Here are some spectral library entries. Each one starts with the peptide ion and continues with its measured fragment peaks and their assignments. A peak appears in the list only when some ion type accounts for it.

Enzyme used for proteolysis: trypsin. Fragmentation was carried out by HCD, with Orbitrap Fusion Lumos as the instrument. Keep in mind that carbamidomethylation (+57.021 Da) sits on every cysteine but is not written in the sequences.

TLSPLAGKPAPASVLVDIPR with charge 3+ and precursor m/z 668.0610
183.112|40 "int(LS-H2O)"
187.143|98 "a(2)"
201.122|73 "int(LS)"
215.138|40 "b(2)"
229.117|78 "int(DI)"
385.254|57 "y(3)"
500.280|41 "y(4)"
599.348|93 "y(5)"
681.908|25 "y(13)^2"
712.432|63 "y(6)"
745.931|41 "y(15)^2"
811.499|35 "y(7)"
851.002|47 "y(17)^2"
851.504|68 "y(17)^2 13C"
894.515|61 "y(18)^2"
1066.618|67 "y(10)"
1234.706|100 "y(12)"
Confidence: firm

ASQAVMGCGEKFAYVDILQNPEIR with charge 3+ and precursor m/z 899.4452
175.118|22 "y(1)"
269.124|10 "b(3)-H2O"
287.133|15 "b(3)"
288.202|27 "y(2)"
299.171|8 "int(QAV)"
358.171|32 "b(4)"
378.165|16 "int(YVD)"
457.240|15 "b(5)"
497.269|7 "y(4)-NH3"
514.296|66 "y(4)"
588.275|10 "b(6)"
611.312|13 "y(5)-NH3"
628.338|57 "y(5)"
669.298|11 "b(13)^2"
738.385|11 "y(6)-H2O"
739.373|8 "y(6)-NH3"
750.834|9 "b(14)^2"
756.396|100 "y(6)"
857.880|12 "b(16)^2"
869.478|95 "y(7)"
982.564|23 "y(8)"
991.391|9 "b(10)"
1055.020|15 "y(18)^2"
1097.589|75 "y(9)"
1120.538|23 "y(19)^2"
1196.657|24 "y(10)"
1337.596|20 "b(13)"
1359.723|14 "y(11)"
1500.661|10 "b(14)"
1577.828|10 "y(13)"
Confidence: firm

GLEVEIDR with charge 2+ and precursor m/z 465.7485
143.117|100 "a(2)"
171.112|45 "b(2)"
175.118|42 "y(1)"
290.145|10 "y(2)"
300.155|15 "b(3)"
403.228|31 "y(3)"
514.260|11 "y(4)-H2O"
532.271|45 "y(4)"
631.338|55 "y(5)"
742.371|15 "y(6)-H2O"
760.381|46 "y(6)"
Confidence: firm